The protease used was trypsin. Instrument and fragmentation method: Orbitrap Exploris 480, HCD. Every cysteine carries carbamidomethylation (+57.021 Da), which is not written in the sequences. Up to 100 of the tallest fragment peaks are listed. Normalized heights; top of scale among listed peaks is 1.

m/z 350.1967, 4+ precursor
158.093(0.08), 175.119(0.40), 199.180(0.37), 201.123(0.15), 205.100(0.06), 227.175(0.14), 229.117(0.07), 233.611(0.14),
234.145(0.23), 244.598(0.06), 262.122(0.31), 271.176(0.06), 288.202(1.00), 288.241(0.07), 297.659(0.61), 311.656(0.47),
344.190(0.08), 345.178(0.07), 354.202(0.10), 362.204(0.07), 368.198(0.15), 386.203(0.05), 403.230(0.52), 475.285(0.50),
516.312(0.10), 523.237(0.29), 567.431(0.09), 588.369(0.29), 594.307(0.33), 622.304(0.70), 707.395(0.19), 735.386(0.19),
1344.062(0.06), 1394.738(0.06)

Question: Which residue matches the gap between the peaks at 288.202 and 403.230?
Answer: Observed difference: 115.028. Matching residue: aspartate (D). Residue mass: 115.027.

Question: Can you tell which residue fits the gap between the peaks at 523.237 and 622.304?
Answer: Measured gap 99.067 versus residue mass 99.068: a match to valine (V).

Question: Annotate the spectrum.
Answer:
y1 175.119
y2 288.202
y3 403.230
y4 516.312
b3(2+) 205.100
b4(2+) 233.611
b5 523.237
b5(2+) 262.122
b6 622.304
b6(2+) 311.656
b7 735.386
b7(2+) 368.198
y1-NH3 158.093
y2-NH3 271.176
y3-NH3 386.203
a6 594.307
a7 707.395
int(ID-CO) 201.123
int(ID) 229.117

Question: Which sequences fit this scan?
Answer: RDHGGVIFIDLR - almost certain

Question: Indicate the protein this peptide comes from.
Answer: Aspartate--tRNA(Asp/Asn) ligase (aspS, Q1LRG2), residues 31 to 42.

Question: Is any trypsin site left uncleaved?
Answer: 1: after R1.